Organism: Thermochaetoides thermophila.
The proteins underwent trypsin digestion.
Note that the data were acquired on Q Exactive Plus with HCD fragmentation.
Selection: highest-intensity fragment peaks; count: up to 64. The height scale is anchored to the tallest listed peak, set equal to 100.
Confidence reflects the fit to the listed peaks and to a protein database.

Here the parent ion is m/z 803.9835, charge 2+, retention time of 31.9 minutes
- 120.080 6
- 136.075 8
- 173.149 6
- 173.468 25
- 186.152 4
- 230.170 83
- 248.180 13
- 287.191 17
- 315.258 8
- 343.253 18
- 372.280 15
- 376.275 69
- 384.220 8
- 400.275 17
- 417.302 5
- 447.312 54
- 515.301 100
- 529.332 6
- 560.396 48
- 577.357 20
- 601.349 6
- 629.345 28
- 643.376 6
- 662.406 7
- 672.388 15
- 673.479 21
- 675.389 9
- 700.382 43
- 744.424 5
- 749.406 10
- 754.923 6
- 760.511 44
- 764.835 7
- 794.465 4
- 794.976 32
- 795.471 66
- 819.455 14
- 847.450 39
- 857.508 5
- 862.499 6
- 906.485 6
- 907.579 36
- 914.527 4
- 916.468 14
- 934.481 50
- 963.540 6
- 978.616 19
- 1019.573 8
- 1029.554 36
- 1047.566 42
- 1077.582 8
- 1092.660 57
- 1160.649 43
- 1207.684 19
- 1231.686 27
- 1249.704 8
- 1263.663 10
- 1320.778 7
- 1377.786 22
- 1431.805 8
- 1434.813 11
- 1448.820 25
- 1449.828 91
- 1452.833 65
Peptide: (+229.16)-GLDNAFSILAK(+229.16) (confidence 99%)
Molecular formula: C68[13C]8H125N15[15N]2O20 | Bonds covered: 10 of 10 | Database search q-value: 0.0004
Fragment assignments: b3 = 515.301; cleaved tag = 230.170; y1 = 376.275; precursor-17^2 = 795.471; y8 = 1092.660; y2 = 447.312; b7 = 934.481; y3 = 560.396; y5 = 760.511; b9 = 1160.649; b5 = 700.382; b8 = 1047.566; b6 = 847.450; y6 = 907.579; b8-18 = 1029.554; precursor-18^2 = 794.976; b4 = 629.345; b10 = 1231.686; y4 = 673.479; y9 = 1207.684; y7 = 978.616; b1 = 287.191; b2 = 400.275; a2 = 372.280; a5 = 672.388; b7-18 = 916.468; a6 = 819.455; a8 = 1019.573; y10 = 1320.778; immonium F = 120.080; a7 = 906.485; a4 = 601.349